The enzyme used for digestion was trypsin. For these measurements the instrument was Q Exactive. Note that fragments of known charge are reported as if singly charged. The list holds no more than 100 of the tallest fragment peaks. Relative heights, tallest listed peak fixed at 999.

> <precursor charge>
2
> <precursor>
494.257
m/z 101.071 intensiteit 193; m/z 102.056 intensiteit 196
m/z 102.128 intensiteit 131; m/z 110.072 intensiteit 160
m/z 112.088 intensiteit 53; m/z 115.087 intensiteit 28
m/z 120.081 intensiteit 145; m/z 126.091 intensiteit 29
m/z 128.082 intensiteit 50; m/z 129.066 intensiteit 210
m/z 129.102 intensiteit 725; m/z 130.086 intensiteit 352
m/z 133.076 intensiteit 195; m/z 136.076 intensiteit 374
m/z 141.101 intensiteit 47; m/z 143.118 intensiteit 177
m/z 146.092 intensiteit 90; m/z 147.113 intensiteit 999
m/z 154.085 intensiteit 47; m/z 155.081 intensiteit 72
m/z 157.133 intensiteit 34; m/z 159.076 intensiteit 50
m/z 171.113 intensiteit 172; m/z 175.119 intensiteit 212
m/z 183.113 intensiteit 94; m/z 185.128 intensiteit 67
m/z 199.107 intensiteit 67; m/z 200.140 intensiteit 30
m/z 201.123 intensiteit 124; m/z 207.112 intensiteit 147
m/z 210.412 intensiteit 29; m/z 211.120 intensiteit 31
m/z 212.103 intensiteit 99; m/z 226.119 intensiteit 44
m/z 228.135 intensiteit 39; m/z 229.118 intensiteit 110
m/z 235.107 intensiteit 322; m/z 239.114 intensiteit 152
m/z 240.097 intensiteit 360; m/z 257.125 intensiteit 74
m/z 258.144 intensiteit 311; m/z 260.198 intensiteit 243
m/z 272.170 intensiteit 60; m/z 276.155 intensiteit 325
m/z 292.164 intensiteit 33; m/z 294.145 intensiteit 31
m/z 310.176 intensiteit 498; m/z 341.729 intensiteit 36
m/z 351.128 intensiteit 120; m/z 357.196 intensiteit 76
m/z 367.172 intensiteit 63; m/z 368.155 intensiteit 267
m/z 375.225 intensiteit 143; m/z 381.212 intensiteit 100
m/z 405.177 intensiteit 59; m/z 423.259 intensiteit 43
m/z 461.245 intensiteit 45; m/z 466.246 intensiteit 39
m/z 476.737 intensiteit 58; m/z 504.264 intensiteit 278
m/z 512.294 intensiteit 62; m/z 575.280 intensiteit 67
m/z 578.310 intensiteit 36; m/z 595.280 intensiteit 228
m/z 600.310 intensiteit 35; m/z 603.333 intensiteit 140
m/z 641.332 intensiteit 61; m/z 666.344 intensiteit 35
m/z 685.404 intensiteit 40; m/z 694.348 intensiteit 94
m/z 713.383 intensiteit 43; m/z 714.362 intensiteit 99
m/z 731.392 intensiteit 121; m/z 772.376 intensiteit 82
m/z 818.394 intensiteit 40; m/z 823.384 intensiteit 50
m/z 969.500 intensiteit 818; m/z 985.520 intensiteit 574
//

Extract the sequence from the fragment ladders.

The precursor ion at m/z 494.257 carries charge 2+, so its neutral mass is 986.499 Da.

y fragments, read from the C-terminus, starting with one water and one proton (19.018):
y1 147.113: +128.095 = K
y2 276.155: +129.042 = E
y3 375.225: +99.070 = V
y4 504.264: +129.039 = E
y5 603.333: +99.069 = V
y6 731.392: +128.059 = Q
Difference between MH+ and the last y ion: 256.11 = perhaps Q + Q

Putting the steps together: (256.11 Da)QVEVEK. This is not a full sequence.

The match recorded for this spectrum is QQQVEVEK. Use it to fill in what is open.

The gap of 256.11 is QQ, calculated 256.117.
Whole peptide: calculated 986.503 Da, measured 986.499.

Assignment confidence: 99%
What each peak is: y1 at 147.113, y2 at 276.155, y3 at 375.225, y4 at 504.264, y5 at 603.333, y6 at 731.392, b2 at 257.125, y1-18 at 129.102, y1-17 at 130.086, y2-18 at 258.144, y6-18 at 713.383, y6-17 at 714.362, y6-18^2+ at 357.196, b2-18 at 239.114, b2-17 at 240.097, b3-18 at 367.172, b3-17 at 368.155, b4-18 at 466.246, b5-18 at 595.280, b6-18 at 694.348, a1 at 101.071, imm. E at 102.056